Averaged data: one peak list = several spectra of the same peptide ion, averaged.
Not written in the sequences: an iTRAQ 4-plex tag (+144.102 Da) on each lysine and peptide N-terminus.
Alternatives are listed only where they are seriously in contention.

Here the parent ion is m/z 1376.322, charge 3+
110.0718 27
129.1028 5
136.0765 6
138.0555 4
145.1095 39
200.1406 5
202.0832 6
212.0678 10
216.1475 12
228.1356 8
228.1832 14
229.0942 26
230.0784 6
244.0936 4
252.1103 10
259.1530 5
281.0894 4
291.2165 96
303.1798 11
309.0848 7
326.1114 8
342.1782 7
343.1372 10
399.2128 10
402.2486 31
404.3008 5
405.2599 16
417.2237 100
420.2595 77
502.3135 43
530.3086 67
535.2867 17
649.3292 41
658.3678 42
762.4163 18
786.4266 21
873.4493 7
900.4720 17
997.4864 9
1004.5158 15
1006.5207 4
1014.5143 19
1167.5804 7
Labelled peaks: 291.22 (y1+ +K) | 420.26 (y2+ +E) | 535.29 (y3+ +D) | 649.33 (y4+ +N) | 762.42 (y5+ +I) | 1004.52 (y7+ +NQ) | 1167.58 (y8+ +Y) | 216.15 (b1+ +A) | 303.18 (b2+ +S) | 417.22 (b3+ +N) | 530.31 (b4+ +I) | 658.37 (b5+ +Q) | 786.43 (b6+ +Q) | 900.47 (b7+ +N) | 1014.51 (b8+ +N) | 402.25 (y2-H2O+) | 873.45 (y6-NH3+) | 399.21 (b3-H2O+) | 997.49 (b8-NH3+) | 502.31 (a4+) | 200.14 (int NI-CO) | 202.08 (int SN) | 228.14 (int NI) | 229.09 (int NN) | 230.08 (int ND) | 252.11 (int NH) | 342.18 (int NNL) | 343.14 (int NNN) | 110.07 (imm H) | 136.08 (imm Y) | 145.11 (cleaved tag)
Possible peptides:
* ASNIQQNNLNNNNNINNNINHNNNTYNQINDEK, probability 90%
Modifications: only the fixed ones
Share of listed intensity explained: 91%
Bonds covered: 15 of 32

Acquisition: Material from Plasmodium falciparum was analysed. The fragments were produced by HCD.